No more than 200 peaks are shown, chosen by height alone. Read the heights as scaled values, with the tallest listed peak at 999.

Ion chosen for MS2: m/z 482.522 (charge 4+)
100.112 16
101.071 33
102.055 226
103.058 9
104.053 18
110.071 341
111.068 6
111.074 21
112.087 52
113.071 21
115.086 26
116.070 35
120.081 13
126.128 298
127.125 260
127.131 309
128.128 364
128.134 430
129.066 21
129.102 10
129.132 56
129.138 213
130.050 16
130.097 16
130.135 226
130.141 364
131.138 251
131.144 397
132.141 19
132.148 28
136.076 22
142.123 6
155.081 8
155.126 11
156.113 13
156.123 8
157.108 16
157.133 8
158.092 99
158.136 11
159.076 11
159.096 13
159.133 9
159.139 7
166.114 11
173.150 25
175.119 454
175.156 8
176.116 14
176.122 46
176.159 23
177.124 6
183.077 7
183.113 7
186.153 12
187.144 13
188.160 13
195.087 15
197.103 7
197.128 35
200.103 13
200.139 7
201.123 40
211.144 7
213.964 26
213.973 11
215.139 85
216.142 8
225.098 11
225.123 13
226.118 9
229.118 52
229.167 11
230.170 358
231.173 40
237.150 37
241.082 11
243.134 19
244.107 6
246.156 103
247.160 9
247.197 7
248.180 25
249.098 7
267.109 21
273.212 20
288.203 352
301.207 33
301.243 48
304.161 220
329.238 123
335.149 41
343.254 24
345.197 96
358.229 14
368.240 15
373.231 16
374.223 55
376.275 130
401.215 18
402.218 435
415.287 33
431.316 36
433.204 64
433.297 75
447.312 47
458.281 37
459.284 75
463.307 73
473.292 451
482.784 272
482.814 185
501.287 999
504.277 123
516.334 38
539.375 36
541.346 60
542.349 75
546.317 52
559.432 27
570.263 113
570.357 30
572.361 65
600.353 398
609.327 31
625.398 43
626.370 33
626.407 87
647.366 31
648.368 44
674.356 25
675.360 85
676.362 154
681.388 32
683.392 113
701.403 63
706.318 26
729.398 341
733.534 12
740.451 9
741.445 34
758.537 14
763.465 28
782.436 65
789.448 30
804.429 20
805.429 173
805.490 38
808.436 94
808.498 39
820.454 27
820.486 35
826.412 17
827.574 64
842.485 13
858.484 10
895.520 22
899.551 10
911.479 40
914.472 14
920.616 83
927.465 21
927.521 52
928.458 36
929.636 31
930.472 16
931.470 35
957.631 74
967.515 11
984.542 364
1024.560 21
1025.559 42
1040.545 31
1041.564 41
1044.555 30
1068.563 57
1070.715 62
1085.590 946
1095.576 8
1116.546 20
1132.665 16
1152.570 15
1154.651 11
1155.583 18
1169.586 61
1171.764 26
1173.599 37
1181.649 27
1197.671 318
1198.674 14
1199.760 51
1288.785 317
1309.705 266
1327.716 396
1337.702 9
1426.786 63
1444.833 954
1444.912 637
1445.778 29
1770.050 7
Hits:
* [TMT6plex]-DGVVEITGK[TMT6plex]HEER | 99%
PTMs: a TMT 6/10/11-plex tag on the N-terminus and a TMT 6/10/11-plex tag on K9; Elemental formula: C77[13C]8H141N21[15N]2O27; Calculated mass: 1926.0576 Da; Matched intensity: 60%; Cleavages seen: 12 of 12; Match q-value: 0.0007; Protein match: Heat shock protein beta-1 (HSPB1, P04792); Order taken from the database: none
Explained peaks:
b3+: 501.287
y7+: 1085.590
y1+: 175.119
a3+: 473.292
b2+: 402.218
reporter: 128.134
b4+: 600.353
reporter: 131.144
y9+: 1327.716
y6+: 984.542
reporter: 128.128
reporter: 130.141
tag ion: 230.170
Imm-H: 110.071
b5+: 729.398
reporter: 127.131
reporter: 126.128
y9-H2O+: 1309.705
reporter: 127.125
reporter: 131.138
Imm-E: 102.055
reporter: 130.135
y2+: 304.161
reporter: 129.138
y4+: 570.263
y1-NH3+: 158.092
b1+: 345.197
int. IT: 215.139
a4+: 572.361
y3+: 433.204
y10+: 1426.786
a5+: 701.403
y7-NH3+: 1068.563
reporter: 129.132
a2+: 374.223
y5+: 927.521
Imm-R-NH3: 112.087
int. VE: 229.118
y1+ M+1: 176.122
tag ion M+1: 231.173
int. VE-CO: 201.123
int. TGK[TMT6plex]: 516.334
int. IT-H2O: 197.128
int. GK[TMT6plex]: 415.287
int. GK[TMT6plex]HE: 681.388
reporter M+1: 132.148
y8-NH3+: 1181.649
int. HE: 267.109
Imm-H M+1: 111.074
reporter M+1: 132.141
int. EI: 243.134
y1-H2O+: 157.108
b6+: 842.485
int. IT-CO: 187.144
int. EI-H2O: 225.123
y1-NH3+ M+1: 159.096
y6-NH3+: 967.515
int. TG: 159.076
Imm-E M+1: 103.058
int. IT M+1: 216.142
int. HE-H2O: 249.098
y1+ M+2: 177.124

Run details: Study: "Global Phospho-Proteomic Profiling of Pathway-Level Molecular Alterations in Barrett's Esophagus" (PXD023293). Material from Homo sapiens was analysed. The sample: material: esophageal biopsy; multiplexed: Barrett's esophagus, paired adjacent normal and non-Barrett's control biopsies. Digested with trypsin. Mass spectrometer used: Q Exactive HF-X. These are deconvoluted peaks, so an ion of higher charge, the precursor included, can appear at its 1+ m/z.